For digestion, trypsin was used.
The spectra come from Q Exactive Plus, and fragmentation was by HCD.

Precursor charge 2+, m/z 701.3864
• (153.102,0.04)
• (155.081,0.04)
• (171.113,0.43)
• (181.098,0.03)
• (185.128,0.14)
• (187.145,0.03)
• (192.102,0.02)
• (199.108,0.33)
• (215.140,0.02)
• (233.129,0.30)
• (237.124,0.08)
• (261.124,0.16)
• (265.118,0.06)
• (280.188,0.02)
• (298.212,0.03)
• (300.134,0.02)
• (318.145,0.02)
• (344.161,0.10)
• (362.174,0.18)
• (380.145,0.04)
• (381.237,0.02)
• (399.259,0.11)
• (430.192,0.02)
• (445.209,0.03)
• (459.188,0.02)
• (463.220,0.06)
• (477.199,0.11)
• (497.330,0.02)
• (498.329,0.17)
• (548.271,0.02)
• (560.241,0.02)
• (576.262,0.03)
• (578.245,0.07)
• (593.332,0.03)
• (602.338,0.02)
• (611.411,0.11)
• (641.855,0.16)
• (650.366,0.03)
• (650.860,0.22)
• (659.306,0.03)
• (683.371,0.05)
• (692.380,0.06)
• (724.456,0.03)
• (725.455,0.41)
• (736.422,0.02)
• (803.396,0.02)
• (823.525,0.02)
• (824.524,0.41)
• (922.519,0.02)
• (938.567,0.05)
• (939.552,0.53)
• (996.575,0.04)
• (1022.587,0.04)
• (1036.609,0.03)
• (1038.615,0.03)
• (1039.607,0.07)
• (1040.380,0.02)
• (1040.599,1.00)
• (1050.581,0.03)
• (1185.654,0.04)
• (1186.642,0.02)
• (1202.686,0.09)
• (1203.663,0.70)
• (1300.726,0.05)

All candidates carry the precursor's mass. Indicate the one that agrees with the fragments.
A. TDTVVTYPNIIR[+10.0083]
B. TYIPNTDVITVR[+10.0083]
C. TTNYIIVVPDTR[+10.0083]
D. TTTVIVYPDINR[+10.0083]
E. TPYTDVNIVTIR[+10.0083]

Answer: E

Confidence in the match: 99%
Fragment assignments: a2 (171.113), b2-18 (181.098), y1 (185.128), int. TI-28 (187.145), b2 (199.108), int. TI (215.140), int. PY-28 (233.129), int. YT-28 (237.124), int. PY (261.124), int. YT (265.118), y2 (298.212), b3-18 (344.161), b3 (362.174), int. YTD (380.145), y3 (399.259), int. TDVN (430.192), b4-18 (445.209), b4 (463.220), int. PYTD (477.199), y4 (498.329), b5-18 (560.241), b5 (578.245), y10-18^2 (593.332), y10^2 (602.338), y5 (611.411), y11-18^2 (641.855), y11^2 (650.860), b6-18 (659.306), precursor-18^2 (692.380), y6 (725.455), y7 (824.524), y8-17 (922.519), y8 (939.552), y9-18 (1022.587), y9 (1040.599), y10-18 (1185.654), y10-17 (1186.642), y10 (1203.663), y11 (1300.726)